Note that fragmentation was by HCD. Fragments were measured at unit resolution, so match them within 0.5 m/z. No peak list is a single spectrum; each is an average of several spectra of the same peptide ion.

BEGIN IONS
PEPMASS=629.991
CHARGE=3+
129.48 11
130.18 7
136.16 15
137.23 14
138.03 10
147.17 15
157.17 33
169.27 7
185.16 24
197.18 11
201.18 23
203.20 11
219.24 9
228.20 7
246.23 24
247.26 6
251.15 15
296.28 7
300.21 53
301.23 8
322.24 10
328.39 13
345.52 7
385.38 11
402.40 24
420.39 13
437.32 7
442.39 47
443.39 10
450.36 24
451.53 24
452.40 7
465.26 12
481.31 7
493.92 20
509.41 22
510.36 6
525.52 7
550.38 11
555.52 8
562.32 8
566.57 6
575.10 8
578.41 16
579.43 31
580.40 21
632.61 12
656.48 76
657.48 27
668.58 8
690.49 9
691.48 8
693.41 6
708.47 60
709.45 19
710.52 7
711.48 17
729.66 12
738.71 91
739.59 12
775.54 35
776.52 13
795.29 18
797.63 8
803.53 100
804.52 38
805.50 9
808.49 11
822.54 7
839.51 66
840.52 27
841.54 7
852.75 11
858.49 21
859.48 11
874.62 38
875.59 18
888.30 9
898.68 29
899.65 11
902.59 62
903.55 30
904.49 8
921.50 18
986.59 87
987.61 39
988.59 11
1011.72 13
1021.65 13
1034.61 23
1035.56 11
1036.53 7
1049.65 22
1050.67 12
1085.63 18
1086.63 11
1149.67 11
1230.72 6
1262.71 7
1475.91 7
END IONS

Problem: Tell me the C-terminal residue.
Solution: Lysine, written K.

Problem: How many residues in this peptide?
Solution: Residue count: 15.

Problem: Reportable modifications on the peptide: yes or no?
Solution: No, none.

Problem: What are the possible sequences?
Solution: RPPSAFFVFMEEFRK
Chance of being right: 99%

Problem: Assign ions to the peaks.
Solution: y1 = 147.17 | y3 = 450.36 | y4 = 579.43 | y5 = 708.47 | y6 = 839.51 | y7 = 986.59 | y7^2+ = 493.92 | y8 = 1085.63 | b5 = 509.41 | b6 = 656.48 | b7 = 803.53 | b7^2+ = 402.40 | b8 = 902.59 | b9 = 1049.65 | b9^2+ = 525.52 | y1-17 = 130.18 | y4-17 = 562.32 | y6-17 = 822.54 | a5 = 481.31 | y6^2+ or b4-18 = 420.39 | y10^2+ or y5-18 = 690.49 | b5 iso1 = 510.36 | b6 iso1 = 657.48 | y5 iso1 = 709.45 | b7 iso1 = 804.52 | y6 iso1 = 840.52 | b8 iso1 = 903.55 | y7 iso1 = 987.61 | b9 iso1 = 1050.67 | y8 iso1 = 1086.63